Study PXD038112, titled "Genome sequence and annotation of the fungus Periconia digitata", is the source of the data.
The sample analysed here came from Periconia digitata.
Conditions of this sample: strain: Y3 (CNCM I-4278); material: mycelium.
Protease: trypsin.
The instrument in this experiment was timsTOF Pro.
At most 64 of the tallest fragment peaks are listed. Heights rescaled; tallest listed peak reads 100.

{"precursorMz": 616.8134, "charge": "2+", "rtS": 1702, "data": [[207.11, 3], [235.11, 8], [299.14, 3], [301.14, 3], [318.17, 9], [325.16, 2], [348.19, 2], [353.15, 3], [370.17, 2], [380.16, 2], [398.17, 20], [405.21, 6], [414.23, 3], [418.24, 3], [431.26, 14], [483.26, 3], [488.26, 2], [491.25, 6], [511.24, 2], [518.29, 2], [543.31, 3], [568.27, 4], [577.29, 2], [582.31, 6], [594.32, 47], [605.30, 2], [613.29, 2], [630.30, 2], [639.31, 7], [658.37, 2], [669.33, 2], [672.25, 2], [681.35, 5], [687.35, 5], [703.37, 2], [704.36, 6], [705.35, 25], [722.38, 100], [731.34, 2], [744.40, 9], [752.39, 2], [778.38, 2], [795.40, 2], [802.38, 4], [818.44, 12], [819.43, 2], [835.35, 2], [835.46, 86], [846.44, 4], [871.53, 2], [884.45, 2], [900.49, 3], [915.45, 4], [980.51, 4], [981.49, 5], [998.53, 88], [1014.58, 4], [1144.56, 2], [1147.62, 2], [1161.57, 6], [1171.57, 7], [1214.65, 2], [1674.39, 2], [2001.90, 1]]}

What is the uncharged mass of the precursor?
Neutral mass: 1231.612 Da; formula: (m/z − 1.00728) × 2.

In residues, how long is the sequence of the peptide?
The peptide has 10 residues.

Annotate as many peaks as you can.
318.17 (y(3)), 431.26 (y(4)), 594.32 (y(5)), 722.38 (y(6)), 835.46 (y(7)), 418.24 (y(7)^2+), 998.53 (y(8)), 1161.57 (y(9)), 235.11 (b(2)), 398.17 (b(3)), 511.24 (b(4)), 639.31 (b(5)), 802.38 (b(6)), 915.45 (b(7)), 301.14 (y(3)-NH3), 414.23 (y(4)-NH3), 577.29 (y(5)-NH3), 705.35 (y(6)-NH3), 818.44 (y(7)-NH3), 981.49 (y(8)-NH3), 491.25 (y(8)-NH3^2+), 1144.56 (y(9)-NH3), 380.16 (b(3)-H2O), 207.11 (a(2)), 370.17 (a(3)), 483.26 (a(4)), 405.21 (int YLQ), 518.29 (int LQYL), 568.27 (int YYLQ)

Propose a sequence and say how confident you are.
AYYLQYLNGK
Match confidence: 99%